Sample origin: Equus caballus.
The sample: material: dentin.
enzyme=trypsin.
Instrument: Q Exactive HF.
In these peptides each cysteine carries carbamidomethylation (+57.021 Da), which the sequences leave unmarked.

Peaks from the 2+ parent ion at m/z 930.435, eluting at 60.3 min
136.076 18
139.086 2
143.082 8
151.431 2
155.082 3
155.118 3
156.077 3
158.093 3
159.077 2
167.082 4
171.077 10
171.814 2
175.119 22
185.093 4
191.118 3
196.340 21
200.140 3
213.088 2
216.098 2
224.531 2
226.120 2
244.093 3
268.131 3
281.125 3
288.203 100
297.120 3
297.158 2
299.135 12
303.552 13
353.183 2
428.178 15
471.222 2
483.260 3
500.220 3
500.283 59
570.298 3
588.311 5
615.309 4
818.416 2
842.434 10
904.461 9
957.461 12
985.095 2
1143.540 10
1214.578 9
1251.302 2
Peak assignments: 288.203 (y2), 500.283 (y4), 175.119 (y1), 428.178 (internal PSNE), 957.461 (y8), 299.135 (internal PSN), 842.434 (y7), 1143.540 (y9), 1214.578 (y10), 167.082 (internal PS-H2O), 185.093 (internal PS), 615.309 (y5), 281.125 (internal PSN-H2O), 244.093 (internal NE), 191.118 (a2), 158.093 (y1-NH3), 483.260 (y4-NH3), 213.088 (internal DP), 216.098 (internal NE-CO)
Peptide candidates:
- FAPSNEAWDNLDPDIR (99%)
Mods: none; Share of listed intensity explained: 68%; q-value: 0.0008; From protein: Periostin (POSTN, F6Y0G5); Cleavage: one end was not made by the enzyme; Order not shown by the fragments: F1-E6, N10-L11, P13-D14